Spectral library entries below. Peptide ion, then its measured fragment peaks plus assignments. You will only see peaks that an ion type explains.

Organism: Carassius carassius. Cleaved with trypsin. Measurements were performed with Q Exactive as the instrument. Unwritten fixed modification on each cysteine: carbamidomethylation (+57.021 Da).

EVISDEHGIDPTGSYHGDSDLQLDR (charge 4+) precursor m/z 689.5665
175.12	7	y1
201.12	17	a2
211.11	3	b2-18
229.12	5	b2
267.11	3	int EH
403.23	4	y3
469.17	3	int SDEH
531.29	4	y4
644.37	10	y5
805.35	3	y22(3+)
846.43	7	y7
849.37	4	b8-18
867.38	8	b8
961.47	6	y8
1018.48	32	y9
1077.49	5	b10-18
1155.54	26	y10
1462.66	16	y13
1563.70	11	y14
1642.74	11	y15-18
1660.75	75	y15
1775.78	12	y16
1888.86	7	y17
1945.89	24	y18
2093.87	3	b20-18
2211.99	12	y20
2327.02	11	y21
2396.04	18	y22-18
2414.04	100	y22
2509.12	7	y23-18
2527.13	67	y23
ID confidence: confident, 99%